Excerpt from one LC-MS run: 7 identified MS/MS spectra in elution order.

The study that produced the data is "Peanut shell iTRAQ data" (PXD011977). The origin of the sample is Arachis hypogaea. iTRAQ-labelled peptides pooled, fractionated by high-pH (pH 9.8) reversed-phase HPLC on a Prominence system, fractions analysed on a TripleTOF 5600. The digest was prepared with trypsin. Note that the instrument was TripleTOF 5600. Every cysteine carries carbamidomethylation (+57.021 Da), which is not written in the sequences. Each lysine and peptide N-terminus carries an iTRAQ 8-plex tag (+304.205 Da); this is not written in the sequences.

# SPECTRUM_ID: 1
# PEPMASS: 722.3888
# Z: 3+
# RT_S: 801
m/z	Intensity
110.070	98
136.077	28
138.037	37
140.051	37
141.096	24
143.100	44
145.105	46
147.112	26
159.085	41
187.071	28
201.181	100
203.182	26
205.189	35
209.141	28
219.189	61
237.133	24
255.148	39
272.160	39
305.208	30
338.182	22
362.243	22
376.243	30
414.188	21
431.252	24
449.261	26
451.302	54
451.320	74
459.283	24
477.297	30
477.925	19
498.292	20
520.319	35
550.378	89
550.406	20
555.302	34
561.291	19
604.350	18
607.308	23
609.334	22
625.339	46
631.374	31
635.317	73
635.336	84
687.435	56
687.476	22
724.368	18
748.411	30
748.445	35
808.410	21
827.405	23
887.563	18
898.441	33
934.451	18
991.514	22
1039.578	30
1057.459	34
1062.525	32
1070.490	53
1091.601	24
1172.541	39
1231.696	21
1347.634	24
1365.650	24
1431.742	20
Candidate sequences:
1) GDATLGDGASESLHVK, probability 99%
Formula: C78[13C]14H153N25[15N]2O32; Monoisotopic mass: 2164.1585 Da
Explained peaks: [(110.070, "immonium H"), (272.160, "TLG internal"), (338.182, "SLH internal"), (449.261, "a2"), (451.320, "y1"), (550.378, "y2"), (687.435, "y3"), (808.410, "b14++"), (887.563, "y5"), (991.514, "b8"), (1062.525, "b9"), (1231.696, "y9"), (1347.634, "b12-H2O"), (1365.650, "b12")]

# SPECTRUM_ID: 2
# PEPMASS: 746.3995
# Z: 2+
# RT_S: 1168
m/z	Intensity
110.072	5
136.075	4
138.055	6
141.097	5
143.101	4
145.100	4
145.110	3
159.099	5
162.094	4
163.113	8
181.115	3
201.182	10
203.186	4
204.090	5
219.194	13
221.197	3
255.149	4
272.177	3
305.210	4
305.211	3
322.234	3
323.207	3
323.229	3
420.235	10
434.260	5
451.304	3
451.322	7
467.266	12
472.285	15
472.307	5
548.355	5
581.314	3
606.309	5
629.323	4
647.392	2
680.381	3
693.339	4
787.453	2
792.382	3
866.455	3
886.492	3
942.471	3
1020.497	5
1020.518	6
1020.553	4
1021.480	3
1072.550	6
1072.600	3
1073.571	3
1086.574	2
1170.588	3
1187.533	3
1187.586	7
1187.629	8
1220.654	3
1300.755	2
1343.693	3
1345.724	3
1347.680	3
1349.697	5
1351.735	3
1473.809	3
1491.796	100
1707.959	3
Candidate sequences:
1) DGESVLDLSPR, probability 90%
Formula: C56[13C]7H106N17[15N]O23; Monoisotopic mass: 1490.7883 Da; Protein: Malic enzyme (Ahy_A03g014492, A0A445DXU1); Protein's organism: Arachis hypogaea
Explained peaks: [(255.149, "y2-NH3"), (305.211, "cleaved tag"), (420.235, "b1"), (472.285, "y4"), (606.309, "b3"), (693.339, "b4"), (886.492, "y8"), (1020.518, "b7"), (1072.550, "y10"), (1220.654, "b9"), (1491.796, "prec")]

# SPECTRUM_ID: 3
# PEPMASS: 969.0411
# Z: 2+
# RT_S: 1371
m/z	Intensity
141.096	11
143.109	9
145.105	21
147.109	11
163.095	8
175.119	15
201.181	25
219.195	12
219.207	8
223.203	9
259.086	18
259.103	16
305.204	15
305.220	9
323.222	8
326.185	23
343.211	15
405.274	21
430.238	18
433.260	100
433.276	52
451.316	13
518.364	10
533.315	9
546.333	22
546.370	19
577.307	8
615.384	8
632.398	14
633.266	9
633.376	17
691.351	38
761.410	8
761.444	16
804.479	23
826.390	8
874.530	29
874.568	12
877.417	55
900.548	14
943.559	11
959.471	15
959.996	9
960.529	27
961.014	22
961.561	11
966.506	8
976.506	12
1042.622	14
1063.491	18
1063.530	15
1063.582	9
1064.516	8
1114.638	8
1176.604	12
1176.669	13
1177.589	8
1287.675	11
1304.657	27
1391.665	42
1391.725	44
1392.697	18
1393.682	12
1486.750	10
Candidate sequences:
1) QISQLSVGENFSPAR, probability 99%
Formula: C77[13C]7H137N24[15N]O27; Monoisotopic mass: 1936.0321 Da
Explained peaks: [(175.119, "y1"), (326.185, "y3-NH3"), (343.211, "y3"), (405.274, "a1"), (430.238, "y4"), (433.276, "b1"), (518.364, "a2"), (577.307, "y5"), (615.384, "b3-H2O"), (633.376, "b3"), (691.351, "y6"), (761.444, "b4"), (874.530, "b5"), (877.417, "y8"), (943.559, "b6-H2O"), (959.471, "y9-NH3"), (960.529, "prec-NH3++"), (961.561, "b6"), (1042.622, "b7-H2O"), (1063.530, "y10"), (1176.604, "y11"), (1304.657, "y12"), (1391.665, "y13"), (1486.750, "y14-H2O")]

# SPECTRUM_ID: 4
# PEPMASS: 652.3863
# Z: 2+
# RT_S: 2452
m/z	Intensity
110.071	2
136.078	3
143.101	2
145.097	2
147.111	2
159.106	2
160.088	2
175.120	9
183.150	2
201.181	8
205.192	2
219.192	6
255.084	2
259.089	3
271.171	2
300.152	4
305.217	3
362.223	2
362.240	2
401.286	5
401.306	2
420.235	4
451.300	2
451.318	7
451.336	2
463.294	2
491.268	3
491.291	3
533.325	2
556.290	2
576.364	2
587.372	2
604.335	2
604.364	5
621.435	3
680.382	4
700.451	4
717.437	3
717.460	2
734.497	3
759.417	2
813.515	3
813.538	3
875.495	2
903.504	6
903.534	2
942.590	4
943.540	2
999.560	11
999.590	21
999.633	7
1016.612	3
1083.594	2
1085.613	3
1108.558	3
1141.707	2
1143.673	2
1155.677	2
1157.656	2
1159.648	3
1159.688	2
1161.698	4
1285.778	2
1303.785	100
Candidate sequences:
1) GELIGEILR, probability 90%
Formula: C51[13C]7H102N15[15N]O17; Monoisotopic mass: 1302.7814 Da
Explained peaks: [(175.120, "y1"), (362.240, "b1"), (401.286, "y3"), (491.268, "b2"), (576.364, "a3"), (604.364, "b3"), (717.437, "b4"), (813.515, "y7"), (903.504, "b6"), (1016.612, "b7"), (1303.785, "prec")]

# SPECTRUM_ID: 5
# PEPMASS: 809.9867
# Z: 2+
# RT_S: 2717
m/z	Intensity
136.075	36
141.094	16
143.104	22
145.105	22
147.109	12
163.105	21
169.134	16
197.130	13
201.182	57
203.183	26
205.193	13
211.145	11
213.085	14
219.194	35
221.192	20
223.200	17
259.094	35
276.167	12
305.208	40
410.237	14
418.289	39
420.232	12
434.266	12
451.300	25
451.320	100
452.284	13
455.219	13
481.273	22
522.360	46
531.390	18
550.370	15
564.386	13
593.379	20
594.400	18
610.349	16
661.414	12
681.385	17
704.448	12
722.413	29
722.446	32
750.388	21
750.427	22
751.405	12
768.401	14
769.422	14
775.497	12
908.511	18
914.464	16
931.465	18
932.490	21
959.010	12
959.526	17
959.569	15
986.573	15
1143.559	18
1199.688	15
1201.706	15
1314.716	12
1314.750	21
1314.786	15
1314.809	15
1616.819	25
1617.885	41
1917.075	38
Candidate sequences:
1) LLFDDFIK, probability 90%
Formula: C64[13C]14H123N15[15N]2O19; Monoisotopic mass: 1617.9592 Da; Protein: Hydroxymethylglutaryl-CoA synthase (Ahy_B05g079165, A0A444Z990); Protein's organism: Arachis hypogaea
Explained peaks: [(418.289, "b1"), (451.320, "y1"), (531.390, "b2"), (908.511, "b5")]

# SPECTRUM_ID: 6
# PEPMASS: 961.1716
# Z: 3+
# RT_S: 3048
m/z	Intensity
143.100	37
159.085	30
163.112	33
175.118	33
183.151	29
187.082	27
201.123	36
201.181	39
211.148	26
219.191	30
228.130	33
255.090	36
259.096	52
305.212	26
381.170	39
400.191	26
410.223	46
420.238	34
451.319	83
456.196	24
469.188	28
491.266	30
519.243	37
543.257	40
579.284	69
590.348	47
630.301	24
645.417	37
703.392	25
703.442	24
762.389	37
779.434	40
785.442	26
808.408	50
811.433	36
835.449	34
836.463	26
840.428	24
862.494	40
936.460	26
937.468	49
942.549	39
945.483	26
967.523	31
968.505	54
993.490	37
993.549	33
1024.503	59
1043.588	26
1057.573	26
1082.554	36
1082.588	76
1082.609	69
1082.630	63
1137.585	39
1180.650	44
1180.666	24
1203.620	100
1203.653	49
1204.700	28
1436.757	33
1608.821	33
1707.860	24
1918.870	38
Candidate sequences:
1) DAVILGSTNSDDWPIVDSLPSYGR, probability 90%
Formula: C120[13C]7H197N32[15N]O43; Monoisotopic mass: 2880.4448 Da
Explained peaks: [(175.118, "y1"), (305.212, "cleaved tag"), (420.238, "b1"), (579.284, "y5"), (590.348, "b3"), (703.442, "b4"), (762.389, "y7-NH3"), (942.549, "b7-H2O"), (993.490, "y9"), (1043.588, "b8-H2O"), (1203.653, "y11")]

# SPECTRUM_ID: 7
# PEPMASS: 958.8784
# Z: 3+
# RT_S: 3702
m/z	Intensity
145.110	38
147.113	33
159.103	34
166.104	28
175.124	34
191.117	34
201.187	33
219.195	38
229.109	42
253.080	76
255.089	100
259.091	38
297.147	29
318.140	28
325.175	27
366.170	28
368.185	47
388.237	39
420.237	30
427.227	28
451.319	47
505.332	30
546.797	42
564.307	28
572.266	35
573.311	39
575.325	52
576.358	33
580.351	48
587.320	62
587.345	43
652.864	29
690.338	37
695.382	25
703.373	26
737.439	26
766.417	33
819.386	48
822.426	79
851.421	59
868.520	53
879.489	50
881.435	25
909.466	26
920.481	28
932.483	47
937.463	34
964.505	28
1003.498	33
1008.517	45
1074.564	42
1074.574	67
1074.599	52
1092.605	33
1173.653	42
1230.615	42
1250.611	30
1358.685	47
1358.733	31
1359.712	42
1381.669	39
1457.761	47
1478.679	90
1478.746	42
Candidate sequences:
1) TVAASADATVIIVGANLAIEAESLDR, probability 90%
Formula: C117[13C]7H212N33[15N]O43; Monoisotopic mass: 2873.5653 Da
Explained peaks: [(505.332, "b2"), (576.358, "b3"), (690.338, "y6"), (819.386, "y7"), (932.483, "y8"), (1003.498, "y9"), (1074.574, "b9-H2O"), (1092.605, "b9"), (1173.653, "b10-H2O"), (1230.615, "y11"), (1358.685, "y13"), (1457.761, "y14")]